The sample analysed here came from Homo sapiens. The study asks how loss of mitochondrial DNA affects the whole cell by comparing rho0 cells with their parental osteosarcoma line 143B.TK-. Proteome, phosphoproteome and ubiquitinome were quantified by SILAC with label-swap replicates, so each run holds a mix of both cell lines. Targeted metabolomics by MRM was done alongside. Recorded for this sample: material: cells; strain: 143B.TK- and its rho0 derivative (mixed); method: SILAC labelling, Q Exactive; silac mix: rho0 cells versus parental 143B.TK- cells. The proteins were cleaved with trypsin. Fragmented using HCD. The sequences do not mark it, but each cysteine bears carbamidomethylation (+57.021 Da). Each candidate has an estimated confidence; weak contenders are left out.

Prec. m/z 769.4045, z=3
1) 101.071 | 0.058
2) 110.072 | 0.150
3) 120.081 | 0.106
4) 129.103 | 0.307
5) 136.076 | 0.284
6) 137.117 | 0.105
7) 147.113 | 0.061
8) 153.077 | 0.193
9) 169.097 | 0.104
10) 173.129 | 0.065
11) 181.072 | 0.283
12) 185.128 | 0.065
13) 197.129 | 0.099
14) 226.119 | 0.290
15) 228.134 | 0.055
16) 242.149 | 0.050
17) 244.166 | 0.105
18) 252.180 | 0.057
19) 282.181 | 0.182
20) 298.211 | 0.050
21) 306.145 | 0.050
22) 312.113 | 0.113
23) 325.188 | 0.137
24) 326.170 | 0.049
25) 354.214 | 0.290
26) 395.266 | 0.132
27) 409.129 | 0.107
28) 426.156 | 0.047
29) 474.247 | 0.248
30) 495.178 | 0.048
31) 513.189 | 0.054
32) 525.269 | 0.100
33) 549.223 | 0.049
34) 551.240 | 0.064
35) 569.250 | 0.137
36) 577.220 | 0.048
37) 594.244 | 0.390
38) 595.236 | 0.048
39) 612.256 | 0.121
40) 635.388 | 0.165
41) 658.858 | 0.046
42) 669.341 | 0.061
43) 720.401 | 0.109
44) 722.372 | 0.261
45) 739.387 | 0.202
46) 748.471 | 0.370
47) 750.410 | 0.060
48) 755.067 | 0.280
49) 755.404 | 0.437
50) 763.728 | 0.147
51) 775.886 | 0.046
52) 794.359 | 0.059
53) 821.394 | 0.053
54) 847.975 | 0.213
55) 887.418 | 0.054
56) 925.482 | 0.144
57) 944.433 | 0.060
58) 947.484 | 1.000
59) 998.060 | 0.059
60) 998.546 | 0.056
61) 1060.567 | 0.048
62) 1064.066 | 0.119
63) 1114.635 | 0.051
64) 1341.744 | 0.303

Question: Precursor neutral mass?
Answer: By the relation M = (m/z − 1.00728) × 3, M is 2305.192 Da.

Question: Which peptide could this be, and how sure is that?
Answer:
  [Carbamyl]-HMNSVPQKPALIPQPTFTEK: very strong, 99%

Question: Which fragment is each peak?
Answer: 147.113 = y1+, 722.372 = y6+, 947.484 = y8+, 474.247 = y8++, 1060.567 = y9+, 1341.744 = y12+, 847.975 = y15++, 998.060 = y18++, 181.072 = b1+, 312.113 = b2+, 426.156 = b3+, 513.189 = b4+, 612.256 = b5+, 129.103 = y1-H2O+, 409.129 = b3-NH3+, 495.178 = b4-H2O+, 594.244 = b5-H2O+, 595.236 = b5-NH3+, 153.077 = a1+, 763.728 = prec-NH3+++, 169.097 = internal-PA, 185.128 = internal-AL, 197.129 = internal-VP, 226.119 = internal-PQ, 282.181 = internal-PAL, 298.211 = internal-ALI, 325.188 = internal-VPQ, 354.214 = internal-PQK, 395.266 = internal-PALI, 635.388 = internal-PQKPAL, 101.071 = Q immonium, 110.072 = H immonium, 120.081 = F immonium

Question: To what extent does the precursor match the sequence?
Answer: +1.2 ppm, based on a calculated m/z of 769.4036.

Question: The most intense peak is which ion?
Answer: Peak m/z 947.484 -> y8+: the last 8 residues (PQPTFTEK), charge 1+.